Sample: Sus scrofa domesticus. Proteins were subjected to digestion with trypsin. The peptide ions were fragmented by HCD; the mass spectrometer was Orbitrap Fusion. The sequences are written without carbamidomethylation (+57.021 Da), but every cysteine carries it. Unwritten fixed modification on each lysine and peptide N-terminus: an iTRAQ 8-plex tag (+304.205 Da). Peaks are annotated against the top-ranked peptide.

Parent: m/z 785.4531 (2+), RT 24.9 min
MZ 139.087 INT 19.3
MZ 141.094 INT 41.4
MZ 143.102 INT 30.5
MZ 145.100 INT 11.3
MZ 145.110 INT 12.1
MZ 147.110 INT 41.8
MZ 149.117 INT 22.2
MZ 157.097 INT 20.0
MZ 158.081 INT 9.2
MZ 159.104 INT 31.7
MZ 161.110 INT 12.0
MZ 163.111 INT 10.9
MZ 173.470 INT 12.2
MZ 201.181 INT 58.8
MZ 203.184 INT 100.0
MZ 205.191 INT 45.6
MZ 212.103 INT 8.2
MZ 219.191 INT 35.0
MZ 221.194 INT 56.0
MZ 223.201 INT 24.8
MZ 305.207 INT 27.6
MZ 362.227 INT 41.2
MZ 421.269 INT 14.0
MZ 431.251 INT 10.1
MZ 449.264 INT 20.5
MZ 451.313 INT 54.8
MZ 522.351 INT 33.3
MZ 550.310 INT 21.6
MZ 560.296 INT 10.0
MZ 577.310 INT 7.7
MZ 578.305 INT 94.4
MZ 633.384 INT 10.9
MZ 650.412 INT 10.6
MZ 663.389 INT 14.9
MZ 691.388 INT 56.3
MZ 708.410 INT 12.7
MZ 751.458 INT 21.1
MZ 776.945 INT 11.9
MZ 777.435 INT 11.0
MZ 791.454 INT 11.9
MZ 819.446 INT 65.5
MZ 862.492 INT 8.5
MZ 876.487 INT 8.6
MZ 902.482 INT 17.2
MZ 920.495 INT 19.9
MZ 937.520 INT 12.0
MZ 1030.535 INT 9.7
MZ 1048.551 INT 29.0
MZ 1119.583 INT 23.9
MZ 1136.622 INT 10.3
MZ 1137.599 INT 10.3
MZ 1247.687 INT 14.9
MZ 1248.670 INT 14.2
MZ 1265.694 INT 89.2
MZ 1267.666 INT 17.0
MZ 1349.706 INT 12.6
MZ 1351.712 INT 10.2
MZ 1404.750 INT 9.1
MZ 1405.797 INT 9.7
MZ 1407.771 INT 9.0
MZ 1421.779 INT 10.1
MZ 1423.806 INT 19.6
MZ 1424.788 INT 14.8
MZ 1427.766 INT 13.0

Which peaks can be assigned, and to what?
* 451.313 = y_1 +K
* 522.351 = y_2 +A
* 650.412 = y_3 +Q
* 751.458 = y_4 +T
* 362.227 = b_1 +G
* 449.264 = b_2 +S
* 578.305 = b_3 +E
* 691.388 = b_4 +L
* 819.446 = b_5 +Q
* 920.495 = b_6 +T
* 1048.551 = b_7 +Q
* 1119.583 = b_8 +A
* 633.384 = y_3-NH3
* 862.492 = y_5-NH3
* 431.251 = b_2-H2O
* 560.296 = b_3-H2O
* 902.482 = b_6-H2O
* 1030.535 = b_7-H2O
* 421.269 = a_2
* 550.310 = a_3
* 663.389 = a_4
* 791.454 = a_5
* 776.945 = parent-NH3 2+

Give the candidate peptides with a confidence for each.
GSELQTQAK
Certainty: 0.99

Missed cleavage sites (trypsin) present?
No missed sites.

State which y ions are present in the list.
y1, y2, y3 and y4.

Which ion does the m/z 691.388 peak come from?
Ion: b_4. m/z: 691.388. Corresponds to the first 4 residues (GSEL), charge 1+.

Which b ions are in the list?
b1, b2, b3, b4, b5, b6, b7 and b8.